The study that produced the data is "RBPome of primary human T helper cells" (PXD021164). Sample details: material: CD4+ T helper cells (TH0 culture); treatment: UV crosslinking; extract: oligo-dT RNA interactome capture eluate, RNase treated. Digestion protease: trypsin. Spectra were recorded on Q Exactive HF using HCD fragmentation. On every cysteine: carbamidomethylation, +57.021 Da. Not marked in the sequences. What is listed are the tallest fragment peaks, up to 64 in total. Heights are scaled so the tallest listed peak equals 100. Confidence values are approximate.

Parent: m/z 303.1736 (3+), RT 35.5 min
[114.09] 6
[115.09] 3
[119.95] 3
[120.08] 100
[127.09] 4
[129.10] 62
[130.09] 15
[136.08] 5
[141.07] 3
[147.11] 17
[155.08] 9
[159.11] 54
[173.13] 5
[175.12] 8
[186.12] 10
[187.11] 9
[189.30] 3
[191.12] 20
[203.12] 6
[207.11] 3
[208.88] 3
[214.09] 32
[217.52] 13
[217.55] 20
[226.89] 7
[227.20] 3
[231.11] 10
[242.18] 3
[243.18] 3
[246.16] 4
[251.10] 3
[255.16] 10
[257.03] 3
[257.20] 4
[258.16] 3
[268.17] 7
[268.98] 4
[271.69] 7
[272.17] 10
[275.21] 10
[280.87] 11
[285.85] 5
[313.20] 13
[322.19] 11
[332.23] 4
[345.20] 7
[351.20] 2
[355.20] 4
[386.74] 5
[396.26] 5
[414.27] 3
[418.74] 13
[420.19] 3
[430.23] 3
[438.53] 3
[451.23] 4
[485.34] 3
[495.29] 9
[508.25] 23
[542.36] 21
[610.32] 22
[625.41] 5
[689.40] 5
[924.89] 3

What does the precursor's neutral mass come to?
906.499 Da = 3 × (m/z − 1.00728).

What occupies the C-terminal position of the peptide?
Lysine, written K.

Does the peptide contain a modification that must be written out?
Yes. Modification(s): oxidation on M3.

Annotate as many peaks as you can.
147.11: y1 +K
275.21: y2 +K
243.18: y4²⁺ +PL
542.36: y5 +G
271.69: y5²⁺
689.40: y6 +M[Oxidation]
345.20: y6²⁺
418.74: y7²⁺ +F
129.10: y1-H2O
130.09: y1-NH3
257.20: y2-H2O
625.41: y6-CH4SO
313.20: y6-CH4SO²⁺
386.74: y7-CH4SO²⁺
191.12: a2
268.17: internal GPL
396.26: internal GPLK
120.08: F immonium

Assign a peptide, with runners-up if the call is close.
AFM[Oxidation]GPLKK
Estimated confidence: 99%